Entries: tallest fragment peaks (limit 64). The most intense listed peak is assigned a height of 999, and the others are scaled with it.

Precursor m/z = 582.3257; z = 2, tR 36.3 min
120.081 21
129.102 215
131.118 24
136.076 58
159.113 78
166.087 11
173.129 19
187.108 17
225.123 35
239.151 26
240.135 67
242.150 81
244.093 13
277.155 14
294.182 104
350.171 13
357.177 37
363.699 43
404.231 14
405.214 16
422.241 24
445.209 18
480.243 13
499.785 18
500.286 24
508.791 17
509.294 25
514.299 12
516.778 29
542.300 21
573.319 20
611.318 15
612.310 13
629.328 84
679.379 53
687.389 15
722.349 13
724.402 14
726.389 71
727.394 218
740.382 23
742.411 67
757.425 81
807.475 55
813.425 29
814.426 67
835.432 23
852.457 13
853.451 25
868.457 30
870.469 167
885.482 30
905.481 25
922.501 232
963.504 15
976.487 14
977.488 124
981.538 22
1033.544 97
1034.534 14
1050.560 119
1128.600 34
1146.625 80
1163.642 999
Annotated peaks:
- y1, 166.087
- y2, 294.182
- y3, 422.241
- y6, 679.379
- y7, 807.475
- y8, 922.501
- y9, 1050.560
- b2, 242.150
- b3, 357.177
- b6, 629.328
- b7, 742.411
- b8, 870.469
- b9++, 499.785
- y2-NH3, 277.155
- y3-H2O, 404.231
- y3-NH3, 405.214
- y8-NH3, 905.481
- y9-H2O++, 516.778
- b2-NH3, 225.123
- b6-H2O, 611.318
- b7-H2O, 724.402
- b8-H2O, 852.457
- b8-NH3, 853.451
- b9-NH3, 981.538
- precursor-H2O++, 573.319
- precursor, 1163.642
- immonium F, 120.081
Potential peptides: {"IQDKGSIQKF": "99%"}
Formula: C52H86N14O16
Matched intensity: 58%
Bonds covered: 8 of 9
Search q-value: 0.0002
Observed mass: 1162.637 Da
Likely also present: SVYSPSGPVNR, charge 2, m/z 581.80; its peaks: b2 187.108, b3 350.171, y7 726.389, y8 813.425, y9 976.487

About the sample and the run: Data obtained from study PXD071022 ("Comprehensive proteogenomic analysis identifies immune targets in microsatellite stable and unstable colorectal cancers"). Taxon: Homo sapiens. Sample details: material: primary tumor tissue (colon); clinical group: gastrointestinal stromal tumor; extract: HLA class I peptides (W6/32 immunoprecipitation). Note that the peptides were measured with no protease digestion. Mass spectrometer: Orbitrap Ascend.